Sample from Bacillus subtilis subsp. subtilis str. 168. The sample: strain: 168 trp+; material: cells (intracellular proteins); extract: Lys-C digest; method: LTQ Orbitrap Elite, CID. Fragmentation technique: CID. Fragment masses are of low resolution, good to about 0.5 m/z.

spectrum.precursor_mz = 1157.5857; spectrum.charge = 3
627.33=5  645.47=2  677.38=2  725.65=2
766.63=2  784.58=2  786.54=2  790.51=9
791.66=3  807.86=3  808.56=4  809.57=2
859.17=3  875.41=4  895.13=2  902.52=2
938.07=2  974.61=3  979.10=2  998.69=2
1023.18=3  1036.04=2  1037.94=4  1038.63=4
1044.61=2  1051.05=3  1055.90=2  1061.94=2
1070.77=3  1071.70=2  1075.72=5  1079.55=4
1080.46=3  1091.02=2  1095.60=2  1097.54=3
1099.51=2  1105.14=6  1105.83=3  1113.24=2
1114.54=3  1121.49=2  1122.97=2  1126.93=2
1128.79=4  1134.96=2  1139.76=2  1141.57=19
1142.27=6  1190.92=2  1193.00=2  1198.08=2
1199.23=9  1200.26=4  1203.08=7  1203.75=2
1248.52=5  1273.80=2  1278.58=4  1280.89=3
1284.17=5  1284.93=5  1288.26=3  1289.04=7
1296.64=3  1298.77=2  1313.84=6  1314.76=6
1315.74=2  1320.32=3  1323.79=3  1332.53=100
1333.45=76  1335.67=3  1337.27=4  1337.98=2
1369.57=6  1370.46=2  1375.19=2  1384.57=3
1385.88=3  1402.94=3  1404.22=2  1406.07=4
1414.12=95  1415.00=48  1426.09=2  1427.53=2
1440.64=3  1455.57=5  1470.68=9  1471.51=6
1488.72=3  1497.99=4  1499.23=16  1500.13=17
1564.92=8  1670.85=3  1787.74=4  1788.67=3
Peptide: LTEMGIYPAVDPLASTSRALAPEIVGEEHYAVA, 0.99
Mods: none; Chemical formula: C155H244N38O50S; Calculated monoisotopic mass: 3469.7439 Da; Precursor mass error: -2.5 ppm; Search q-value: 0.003; Protein match: ATP synthase subunit beta (atpD, P37809); Taxon: Bacillus subtilis; Measured neutral mass: 3469.735 Da; Termini: one end was not made by the enzyme; Order not fixed by the main ion series: L1-M4, P8-V10, P12-A19, L20-A21, P22-I24, G26-A33
Ion assignments: 645.47 [b6], 790.51 [b7-18], 791.66 [b7-18 13C], 808.56 [b7], 809.57 [b7 13C], 875.41 [y8], 974.61 [y9], 1075.72 [b10], 1141.57 [y22(2+)], 1313.84 [y12], 1332.53 [y26(2+)], 1414.12 [y27(2+)], 1470.68 [y28(2+)], 1497.99 [y14], 1499.23 [y29(2+)]